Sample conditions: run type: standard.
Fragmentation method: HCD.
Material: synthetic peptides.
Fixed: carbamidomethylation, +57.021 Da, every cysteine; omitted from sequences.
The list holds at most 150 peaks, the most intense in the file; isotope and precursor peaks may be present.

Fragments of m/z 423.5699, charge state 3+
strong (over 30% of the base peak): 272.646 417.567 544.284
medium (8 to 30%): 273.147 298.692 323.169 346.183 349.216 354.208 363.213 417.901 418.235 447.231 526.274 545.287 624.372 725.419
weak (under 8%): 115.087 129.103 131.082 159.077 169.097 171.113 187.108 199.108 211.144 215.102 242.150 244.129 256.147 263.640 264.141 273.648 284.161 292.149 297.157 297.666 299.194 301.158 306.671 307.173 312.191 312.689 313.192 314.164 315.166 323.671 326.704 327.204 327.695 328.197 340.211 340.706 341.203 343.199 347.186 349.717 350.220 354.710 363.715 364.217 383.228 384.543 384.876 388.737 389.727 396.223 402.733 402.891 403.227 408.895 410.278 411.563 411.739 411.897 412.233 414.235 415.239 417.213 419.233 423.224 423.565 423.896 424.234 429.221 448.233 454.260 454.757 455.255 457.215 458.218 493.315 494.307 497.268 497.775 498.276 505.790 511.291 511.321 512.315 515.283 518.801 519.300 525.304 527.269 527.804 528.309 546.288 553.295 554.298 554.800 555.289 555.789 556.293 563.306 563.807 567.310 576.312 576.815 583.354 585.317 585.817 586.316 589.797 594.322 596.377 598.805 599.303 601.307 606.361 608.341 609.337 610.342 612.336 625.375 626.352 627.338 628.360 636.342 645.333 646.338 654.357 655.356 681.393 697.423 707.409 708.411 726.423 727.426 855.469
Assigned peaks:
y3 346.183
y4 447.231
y5 544.284
y5^2+ 272.646
y6 645.333
y6^2+ 323.169
y8 855.469
y10^2+ 527.804
y11^2+ 585.317
b2 215.102
b3 343.199
b4 414.235
b5 511.291
b5^2+ 256.147
b6 624.372
b6^2+ 312.689
b7 725.419
b7^2+ 363.213
b8^2+ 411.739
y4-18 429.221
y5-18 526.274
y5-18^2+ 263.640
y6-18^2+ 314.164
y8-18^2+ 419.233
y10-18^2+ 518.801
y11-18^2+ 576.312
b4-18 396.223
b4-17^2+ 199.108
b6-18 606.361
b7-18 707.409
b7-18^2+ 354.208
b8-18^2+ 402.733
a2 187.108
a6 596.377
a7 697.423
prec-18^3+ 417.567
internal TG-28 131.082
internal TG 159.077
internal AP 169.097
internal PL 211.144
internal DK 244.129
internal PLT 312.191
internal DKA 315.166
internal APLT 383.228
internal KAPL 410.278
internal PLTPTG 567.310
y5-18^2+ isotope 264.141
y5^2+ isotope 273.147
y5^2+ 2nd isotope 273.648
b6^2+ isotope 313.192
y6^2+ isotope 323.671
y3 isotope 347.186
b7-18^2+ isotope 354.710
b7^2+ isotope 363.715
b7^2+ 2nd isotope 364.217
b4 isotope 415.239
prec-18^3+ isotope 417.901
prec-18^3+ 2nd isotope 418.235
y4 isotope 448.233
y10-18^2+ isotope 519.300
y10^2+ isotope 528.309
y5 isotope 545.287
y5 2nd isotope 546.288
y11-18^2+ isotope 576.815
y11^2+ isotope 585.817
y11^2+ 2nd isotope 586.316
b6 isotope 625.375
y6 isotope 646.338
b7-18 isotope 708.411
b7 isotope 726.423
b7 2nd isotope 727.426
Plausible peptides:
#1 VDKAPLTPTGNR, probability 0.99
Modified residues: none
Molecular formula: C54H93N17O18
Theoretical neutral mass: 1267.6884 Da
Mass error: -0.5 ppm
Bond coverage: 9 of 11
Residues the ladder does not order: G10-R12